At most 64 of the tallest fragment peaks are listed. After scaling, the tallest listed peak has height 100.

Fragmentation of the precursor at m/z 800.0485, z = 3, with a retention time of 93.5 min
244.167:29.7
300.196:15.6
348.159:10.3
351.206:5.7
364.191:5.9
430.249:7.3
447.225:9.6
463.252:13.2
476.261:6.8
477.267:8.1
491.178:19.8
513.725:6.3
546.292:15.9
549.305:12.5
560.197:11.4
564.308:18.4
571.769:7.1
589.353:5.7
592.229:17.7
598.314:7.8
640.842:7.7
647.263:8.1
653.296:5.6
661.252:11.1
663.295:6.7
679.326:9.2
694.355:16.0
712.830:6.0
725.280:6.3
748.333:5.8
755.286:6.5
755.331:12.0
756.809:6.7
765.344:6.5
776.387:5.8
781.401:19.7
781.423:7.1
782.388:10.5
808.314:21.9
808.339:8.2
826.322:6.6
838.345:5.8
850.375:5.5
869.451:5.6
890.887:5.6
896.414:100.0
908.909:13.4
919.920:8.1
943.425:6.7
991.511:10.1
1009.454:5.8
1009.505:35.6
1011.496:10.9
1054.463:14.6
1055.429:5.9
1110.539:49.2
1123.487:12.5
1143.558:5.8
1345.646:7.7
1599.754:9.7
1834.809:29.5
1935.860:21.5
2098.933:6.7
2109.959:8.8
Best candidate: SLVYTPDYDSFTLDSYTWPK [confident, 99%]
Elemental formula: C113H156N22O36; Matched intensity: 55%; Backbone bonds with an ion: 12 of 19; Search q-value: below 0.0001; Protein: NADP-dependent malic enzyme, mitochondrial (ME3, Q16798); Protein positions: 577-596
Ions assigned: 244.167 -> y2; 300.196 -> b3; 430.249 -> y3; 463.252 -> b4; 491.178 -> internal PDYD; 546.292 -> b5-H2O; 564.308 -> b5; 694.355 -> y5; 725.280 -> internal PDYDSF; 776.387 -> b7; 781.401 -> y6; 896.414 -> y7; 908.909 -> y15-H2O^2; 1009.505 -> y8; 1054.463 -> b9; 1110.539 -> y9; 1123.487 -> b10-H2O; 1834.809 -> y15; 1935.860 -> y16; 2098.933 -> y17

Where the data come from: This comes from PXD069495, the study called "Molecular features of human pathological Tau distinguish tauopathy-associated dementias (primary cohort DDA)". Source species: Homo sapiens. Sample conditions: material: cerebral cortex; clinical group: chronic traumatic encephalopathy; extract: sarkosyl-insoluble fraction. Protein digestion was performed with trypsin. Spectra were acquired on timsTOF Pro.